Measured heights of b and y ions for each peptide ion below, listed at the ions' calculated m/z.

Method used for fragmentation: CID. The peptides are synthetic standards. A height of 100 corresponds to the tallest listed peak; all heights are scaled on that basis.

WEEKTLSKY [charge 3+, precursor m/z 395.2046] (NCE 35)
```
[182.0812,46] y1+
[255.6497,15] y4++
[306.1736,46] y5++
[310.1761,8] y2+
[316.1292,23] b2+
[370.2211,8] y6++
[397.2082,31] y3+
[434.7424,77] y7++
[445.1718,8] b3+
[499.2637,100] y8++
[501.7664,31] b8++
[510.2922,69] y4+
[573.2667,15] b4+
[611.3399,15] y5+
```

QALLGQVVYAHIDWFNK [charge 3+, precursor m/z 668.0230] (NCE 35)
```
[261.1557,1] y2+
[297.6554,1] y4++
[313.1870,2] b3+
[408.2242,4] y3+
[426.2711,1] b4+
[480.2403,5] y7++
[515.7589,3] y8++
[594.3035,13] y4+
[597.2905,15] y9++
[611.3511,2] b6+
[647.3693,13] b12++
[696.3589,30] y11++
[709.3304,5] y5+
[710.4196,1] b7+
[760.3882,8] y12++
[788.8990,100] y13++
[797.9225,2] b14++
[822.4145,5] y6+
[845.4410,21] y14++
[901.9830,28] y15++
[928.4781,3] b16++
[937.5016,3] y16++
[959.4734,4] y7+
[1030.5105,2] y8+
[1193.5739,3] y9+
```

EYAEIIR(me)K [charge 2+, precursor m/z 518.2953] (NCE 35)
```
[147.1128,1] y1+
[272.2025,4] y4++
[293.1132,17] b2+
[317.2296,30] y2+
[336.7238,8] y5++
[364.1503,9] b3+
[372.2423,64] y6++
[430.3136,72] y3+
[445.2425,3] b7++
[453.7740,74] y7++
[493.1929,14] b4+
[543.3977,86] y4+
[606.2770,9] b5+
[672.4403,63] y5+
[719.3610,2] b6+
[743.4774,100] y6+
[889.4778,36] b7+
[906.5407,2] y7+
```

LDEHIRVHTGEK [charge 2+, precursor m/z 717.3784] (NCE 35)
```
[333.1768,7] y3+
[434.2245,17] y4+
[495.2198,7] b4+
[500.7698,4] b8++
[538.8016,14] y9++
[551.2936,5] b9++
[571.2834,11] y5+
[579.8044,10] b10++
[603.3229,100] y10++
[608.3038,9] b5+
[644.3256,57] b11++
[660.8364,5] y11++
[670.3519,7] y6+
[764.4050,11] b6+
[826.4530,16] y7+
[863.4734,13] b7+
[939.5370,9] y8+
[1000.5323,25] b8+
[1076.5959,2] y9+
[1101.5800,4] b9+
[1158.6014,3] b10+
[1205.6385,2] y10+
[1287.6440,6] b11+
```